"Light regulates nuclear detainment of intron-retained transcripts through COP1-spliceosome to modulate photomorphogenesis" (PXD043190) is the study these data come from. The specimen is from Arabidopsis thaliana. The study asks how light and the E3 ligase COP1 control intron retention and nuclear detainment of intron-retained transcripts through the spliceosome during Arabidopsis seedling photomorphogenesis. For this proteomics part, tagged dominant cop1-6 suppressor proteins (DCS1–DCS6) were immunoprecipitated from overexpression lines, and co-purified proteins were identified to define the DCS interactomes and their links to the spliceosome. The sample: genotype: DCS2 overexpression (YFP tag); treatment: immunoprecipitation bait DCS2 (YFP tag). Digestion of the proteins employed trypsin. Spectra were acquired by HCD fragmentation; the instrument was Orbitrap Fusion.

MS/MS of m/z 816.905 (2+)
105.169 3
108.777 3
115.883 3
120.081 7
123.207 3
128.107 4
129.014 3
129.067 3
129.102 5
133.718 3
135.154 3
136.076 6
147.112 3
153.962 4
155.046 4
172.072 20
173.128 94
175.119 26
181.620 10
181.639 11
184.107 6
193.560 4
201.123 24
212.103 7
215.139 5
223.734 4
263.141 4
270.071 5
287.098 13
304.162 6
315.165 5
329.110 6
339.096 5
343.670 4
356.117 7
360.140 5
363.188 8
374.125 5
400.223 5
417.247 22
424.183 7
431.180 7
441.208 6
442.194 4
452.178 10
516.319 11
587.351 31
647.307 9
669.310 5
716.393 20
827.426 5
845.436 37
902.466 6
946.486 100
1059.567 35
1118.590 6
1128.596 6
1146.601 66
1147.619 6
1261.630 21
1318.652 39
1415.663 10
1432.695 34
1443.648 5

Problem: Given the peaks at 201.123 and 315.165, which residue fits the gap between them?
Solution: The gap amounts to 114.042; the matching residue is asparagine (N) at residue mass 114.043.

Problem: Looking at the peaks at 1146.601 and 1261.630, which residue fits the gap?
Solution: Gap: 115.029 | Match: aspartate (D) | Residue mass: 115.027

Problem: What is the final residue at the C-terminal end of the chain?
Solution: Residue: arginine (R).

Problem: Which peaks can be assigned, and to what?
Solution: 175.119 is y1 | 304.162 is y2 | 417.247 is y3 | 516.319 is y4 | 587.351 is y5 | 716.393 is y6 | 845.436 is y7 | 946.486 is y8 | 1059.567 is y9 | 1146.601 is y10 | 1261.630 is y11 | 1318.652 is y12 | 1432.695 is y13 | 201.123 is b2 | 315.165 is b3 | 400.223 is y3-NH3 | 827.426 is y7-H2O | 1128.596 is y10-H2O | 1415.663 is y13-NH3 | 173.128 is a2 | 172.072 is int. NG | 215.139 is int. LT | 287.098 is int. NGD | 360.140 is int. TEE | 431.180 is int. TEEA

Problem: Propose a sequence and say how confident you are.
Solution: SINGDSLTEEAVLER [0.99]

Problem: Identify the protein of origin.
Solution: Actin-interacting protein 1-2 (AIP1-2, Q9LV35), residues 475 to 489; it is shared, with other genes numbering 1.

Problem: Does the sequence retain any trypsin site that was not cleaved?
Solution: The peptide contains none.

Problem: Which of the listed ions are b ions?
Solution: b2 and b3.